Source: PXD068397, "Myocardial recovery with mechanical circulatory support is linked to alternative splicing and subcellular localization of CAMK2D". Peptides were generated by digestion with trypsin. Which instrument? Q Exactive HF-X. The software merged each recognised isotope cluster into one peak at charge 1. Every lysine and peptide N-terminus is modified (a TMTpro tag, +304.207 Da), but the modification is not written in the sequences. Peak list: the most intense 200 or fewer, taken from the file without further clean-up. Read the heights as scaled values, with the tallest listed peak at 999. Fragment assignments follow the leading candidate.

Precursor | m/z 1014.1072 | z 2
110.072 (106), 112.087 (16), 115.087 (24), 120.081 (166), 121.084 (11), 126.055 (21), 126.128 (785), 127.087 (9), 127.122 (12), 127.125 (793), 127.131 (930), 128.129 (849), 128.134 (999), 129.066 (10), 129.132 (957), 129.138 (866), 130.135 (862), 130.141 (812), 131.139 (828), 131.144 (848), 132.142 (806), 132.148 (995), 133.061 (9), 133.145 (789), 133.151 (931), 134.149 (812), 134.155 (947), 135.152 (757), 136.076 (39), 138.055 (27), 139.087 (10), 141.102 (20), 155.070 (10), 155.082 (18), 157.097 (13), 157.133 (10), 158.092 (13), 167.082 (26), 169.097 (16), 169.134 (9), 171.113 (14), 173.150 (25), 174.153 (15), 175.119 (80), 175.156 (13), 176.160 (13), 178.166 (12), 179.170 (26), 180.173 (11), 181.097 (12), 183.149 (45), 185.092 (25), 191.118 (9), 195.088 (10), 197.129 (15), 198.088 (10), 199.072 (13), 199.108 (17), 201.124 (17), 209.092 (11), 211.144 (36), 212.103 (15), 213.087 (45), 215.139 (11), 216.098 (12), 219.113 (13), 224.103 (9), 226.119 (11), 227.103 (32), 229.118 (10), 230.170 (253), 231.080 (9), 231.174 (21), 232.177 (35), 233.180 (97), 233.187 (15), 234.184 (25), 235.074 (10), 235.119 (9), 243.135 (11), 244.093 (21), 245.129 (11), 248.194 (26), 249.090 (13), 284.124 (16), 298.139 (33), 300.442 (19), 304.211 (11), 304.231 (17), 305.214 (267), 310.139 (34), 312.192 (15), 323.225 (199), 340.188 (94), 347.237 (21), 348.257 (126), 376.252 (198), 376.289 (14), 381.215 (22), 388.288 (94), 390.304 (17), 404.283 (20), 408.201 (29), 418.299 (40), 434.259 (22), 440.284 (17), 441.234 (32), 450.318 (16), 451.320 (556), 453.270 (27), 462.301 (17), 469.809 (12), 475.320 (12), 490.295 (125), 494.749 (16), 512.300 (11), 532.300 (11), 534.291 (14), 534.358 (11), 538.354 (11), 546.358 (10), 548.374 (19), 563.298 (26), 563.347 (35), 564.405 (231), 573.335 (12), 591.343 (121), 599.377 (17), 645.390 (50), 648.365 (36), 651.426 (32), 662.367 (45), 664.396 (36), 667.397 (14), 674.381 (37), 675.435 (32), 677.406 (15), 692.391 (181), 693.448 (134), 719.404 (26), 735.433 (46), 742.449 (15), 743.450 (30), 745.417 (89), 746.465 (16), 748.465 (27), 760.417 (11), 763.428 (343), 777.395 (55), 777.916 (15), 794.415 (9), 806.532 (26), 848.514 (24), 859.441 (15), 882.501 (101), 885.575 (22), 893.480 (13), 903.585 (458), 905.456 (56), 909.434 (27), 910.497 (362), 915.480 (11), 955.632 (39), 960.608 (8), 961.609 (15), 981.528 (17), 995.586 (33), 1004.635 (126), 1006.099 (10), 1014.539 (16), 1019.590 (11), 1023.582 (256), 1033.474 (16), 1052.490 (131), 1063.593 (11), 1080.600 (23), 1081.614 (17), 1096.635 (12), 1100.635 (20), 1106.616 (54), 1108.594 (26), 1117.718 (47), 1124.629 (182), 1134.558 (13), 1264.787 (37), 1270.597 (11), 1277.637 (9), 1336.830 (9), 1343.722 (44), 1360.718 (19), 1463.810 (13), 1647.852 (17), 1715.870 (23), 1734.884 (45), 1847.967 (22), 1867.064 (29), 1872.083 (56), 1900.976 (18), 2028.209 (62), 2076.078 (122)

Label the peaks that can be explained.
128.134 = tag reporter; 132.148 = tag reporter; 129.132 = tag reporter; 134.155 = tag reporter; 133.151 = tag reporter; 127.131 = tag reporter; 129.138 = tag reporter; 130.135 = tag reporter; 128.129 = tag reporter; 131.144 = tag reporter; 131.139 = tag reporter; 130.141 = tag reporter; 134.149 = tag reporter; 132.142 = tag reporter; 127.125 = tag reporter; 133.145 = tag reporter; 126.128 = tag reporter; 135.152 = tag reporter; 451.320 = y1; 903.585 = y5; 910.497 = b6; 763.428 = b5; 305.214 = whole tag; 1023.582 = b7; 564.405 = y2; 376.252 = b1; 1124.629 = b8; 692.391 = b4; 120.081 = imm F; 693.448 = y3; 1004.635 = y6; 348.257 = a1; 490.295 = b2; 591.343 = b3; 882.501 = a6; 340.188 = int. PLE; 745.417 = b5-H2O; 1106.616 = b8-H2O; 1117.718 = y7; 735.433 = a5; 183.149 = int. PL-CO; 1264.787 = y8; 674.381 = b4-H2O; 211.144 = int. PL; 664.396 = a4; 563.347 = a3; 995.586 = a7; 675.435 = y3-H2O; 441.234 = int. TPLE; 453.270 = int. PLEI; 806.532 = y4; 885.575 = y5-H2O; 199.108 = int. TP; 462.301 = a2; 312.192 = int. LTP; 197.129 = int. LT-H2O; 171.113 = int. TP-CO; 1463.810 = b11; 219.113 = int. AF; 181.097 = int. TP-H2O; 1096.635 = a8; 127.122 = tag reporter; 573.335 = b3-H2O; 216.098 = int. NT; 215.139 = int. LT; 121.084 = imm F 13C; 243.135 = int. LE; 198.088 = int. NT-H2O; 191.118 = int. AF-CO

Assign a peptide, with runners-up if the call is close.
ANTTAFLTPLEIK
Est. probability: 99%

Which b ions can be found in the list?
b1, b2, b3, b4, b5, b6, b7, b8 and b11.

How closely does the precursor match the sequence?
The calculated value is m/z 1014.1053, and the resulting error is +1.9 ppm.

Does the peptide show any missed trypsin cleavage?
None were missed.